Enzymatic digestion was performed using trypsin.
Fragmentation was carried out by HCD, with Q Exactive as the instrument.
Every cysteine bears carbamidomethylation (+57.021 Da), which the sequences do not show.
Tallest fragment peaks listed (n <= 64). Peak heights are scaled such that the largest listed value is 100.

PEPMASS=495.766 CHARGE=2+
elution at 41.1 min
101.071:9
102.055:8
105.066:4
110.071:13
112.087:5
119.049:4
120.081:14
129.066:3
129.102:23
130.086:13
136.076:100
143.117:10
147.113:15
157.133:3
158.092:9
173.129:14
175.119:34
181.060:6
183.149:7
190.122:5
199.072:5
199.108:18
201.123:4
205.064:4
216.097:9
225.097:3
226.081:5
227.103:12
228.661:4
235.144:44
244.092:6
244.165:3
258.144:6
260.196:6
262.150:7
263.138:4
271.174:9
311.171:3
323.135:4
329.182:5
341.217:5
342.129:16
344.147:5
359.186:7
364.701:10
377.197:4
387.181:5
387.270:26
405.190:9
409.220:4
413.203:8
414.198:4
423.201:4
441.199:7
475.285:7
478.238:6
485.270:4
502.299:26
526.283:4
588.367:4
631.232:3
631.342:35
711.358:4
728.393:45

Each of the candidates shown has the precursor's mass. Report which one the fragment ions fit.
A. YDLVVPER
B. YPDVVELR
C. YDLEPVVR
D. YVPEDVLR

Answer: D

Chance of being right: 0.99
Peak labels:
m/z 175.12: y1 +R
m/z 387.27: y3 +VL
m/z 502.30: y4 +D
m/z 631.34: y5 +E
m/z 728.39: y6 +P
m/z 364.70: y6²⁺
m/z 263.14: b2 +YV
m/z 158.09: y1-NH3
m/z 271.17: y2-NH3
m/z 485.27: y4-NH3
m/z 235.14: a2
m/z 199.11: int PE-CO
m/z 227.10: int PE
m/z 342.13: int PED
m/z 344.15: int EDV
m/z 441.20: int VPED
m/z 102.06: immonium E
m/z 112.09: immonium R-NH3
m/z 136.08: immonium Y